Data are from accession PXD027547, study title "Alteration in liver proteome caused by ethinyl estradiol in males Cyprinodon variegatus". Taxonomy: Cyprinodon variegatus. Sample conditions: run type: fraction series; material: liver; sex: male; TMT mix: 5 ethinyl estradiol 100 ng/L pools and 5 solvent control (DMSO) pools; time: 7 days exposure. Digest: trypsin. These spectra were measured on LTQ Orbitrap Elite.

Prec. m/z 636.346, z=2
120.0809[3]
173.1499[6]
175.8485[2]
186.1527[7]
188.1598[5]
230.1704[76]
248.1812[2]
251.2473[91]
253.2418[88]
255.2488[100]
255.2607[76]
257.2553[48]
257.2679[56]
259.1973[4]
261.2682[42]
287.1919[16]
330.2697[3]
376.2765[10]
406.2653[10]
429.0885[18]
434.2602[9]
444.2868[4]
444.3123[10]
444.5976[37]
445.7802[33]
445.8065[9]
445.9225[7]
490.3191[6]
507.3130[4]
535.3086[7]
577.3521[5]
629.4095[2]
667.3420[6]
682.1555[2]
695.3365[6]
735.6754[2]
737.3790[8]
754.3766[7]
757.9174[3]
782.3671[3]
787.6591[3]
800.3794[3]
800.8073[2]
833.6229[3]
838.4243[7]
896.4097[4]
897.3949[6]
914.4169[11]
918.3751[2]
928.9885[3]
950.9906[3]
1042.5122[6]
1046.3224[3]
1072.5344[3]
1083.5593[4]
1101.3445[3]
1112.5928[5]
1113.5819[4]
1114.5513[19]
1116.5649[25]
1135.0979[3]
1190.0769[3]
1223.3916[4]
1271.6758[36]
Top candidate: [TMT6plex]-GFTC[Carbamidomethyl]SNK[TMT6plex]
Certainty: fairly confident
Alternatives: none
Mods: a TMT 6/10/11-plex tag on the N-terminus, carbamidomethylation on C4 and a TMT 6/10/11-plex tag on K7
Chemical formula: C49[13C]8H92N12[15N]2O16S
Matched intensity: 23%
Backbone bonds with an ion: 6 of 6
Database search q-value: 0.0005
Observed mass: 1270.677 Da
Annotation:
120.0809,imm F
230.1704,cleaved tag
259.1973,a1
287.1919,b1
376.2765,y1
406.2653,a2
434.2602,b2
490.3191,y2
507.3130,a3
535.3086,b3
577.3521,y3
667.3420,a4
695.3365,b4
737.3790,y4
754.3766,a5
782.3671,b5
838.4243,y5
896.4097,b6
1271.6758,parent